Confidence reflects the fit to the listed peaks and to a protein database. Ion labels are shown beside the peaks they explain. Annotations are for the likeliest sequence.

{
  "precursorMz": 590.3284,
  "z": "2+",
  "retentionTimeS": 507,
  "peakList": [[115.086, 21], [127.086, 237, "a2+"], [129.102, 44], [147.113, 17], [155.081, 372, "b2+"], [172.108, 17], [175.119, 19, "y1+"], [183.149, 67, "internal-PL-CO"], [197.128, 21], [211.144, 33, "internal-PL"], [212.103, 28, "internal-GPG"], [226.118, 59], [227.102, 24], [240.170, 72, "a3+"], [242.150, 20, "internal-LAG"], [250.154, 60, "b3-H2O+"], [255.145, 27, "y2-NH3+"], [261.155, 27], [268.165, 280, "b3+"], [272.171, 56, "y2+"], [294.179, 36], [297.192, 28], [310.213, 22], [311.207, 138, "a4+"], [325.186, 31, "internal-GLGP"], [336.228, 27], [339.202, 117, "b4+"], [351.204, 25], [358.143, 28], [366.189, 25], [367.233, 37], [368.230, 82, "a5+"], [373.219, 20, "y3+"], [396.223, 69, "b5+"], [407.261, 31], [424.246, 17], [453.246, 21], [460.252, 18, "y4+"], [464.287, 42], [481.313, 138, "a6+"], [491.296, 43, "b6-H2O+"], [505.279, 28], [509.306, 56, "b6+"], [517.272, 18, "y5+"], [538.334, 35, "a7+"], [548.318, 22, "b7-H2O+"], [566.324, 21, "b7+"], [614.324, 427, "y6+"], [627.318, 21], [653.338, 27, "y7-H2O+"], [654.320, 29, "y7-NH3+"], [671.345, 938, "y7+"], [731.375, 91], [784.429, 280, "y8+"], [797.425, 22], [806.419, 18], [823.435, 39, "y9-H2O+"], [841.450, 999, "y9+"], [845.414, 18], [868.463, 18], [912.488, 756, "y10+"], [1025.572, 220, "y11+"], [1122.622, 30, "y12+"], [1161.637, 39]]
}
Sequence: GPLAGLGPGSTPR, confident
Mods: none
Formula: C51H86N16O16

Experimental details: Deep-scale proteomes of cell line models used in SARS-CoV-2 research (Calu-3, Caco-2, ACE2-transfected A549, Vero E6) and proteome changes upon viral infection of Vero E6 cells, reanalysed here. The enzyme used for digestion was trypsin. Acquisition instrument: Orbitrap Fusion Lumos.